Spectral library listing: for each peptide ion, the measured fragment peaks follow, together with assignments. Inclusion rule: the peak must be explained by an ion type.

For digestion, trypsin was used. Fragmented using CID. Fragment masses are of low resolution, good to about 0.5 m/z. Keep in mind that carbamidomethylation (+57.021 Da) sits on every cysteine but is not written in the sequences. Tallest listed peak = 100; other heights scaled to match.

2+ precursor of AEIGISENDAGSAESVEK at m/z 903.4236
462.3 <16> [y4]
484.2 <14> [b5]
662.4 <33> [y6]
672.4 <10> [a7]
746.9 <38> [y15++]
749.3 <13> [y7]
803.5 <74> [y16++]
806.4 <21> [y8]
807.4 <11> [y8 iso1]
877.5 <36> [y9]
894.4 <38> [precursor-H2O++]
929.4 <17> [b9]
992.5 <16> [y10]
1106.5 <40> [y11]
1322.6 <100> [y13]
1323.6 <27> [y13 iso1]
1492.7 <21> [y15]
Certainty: 99%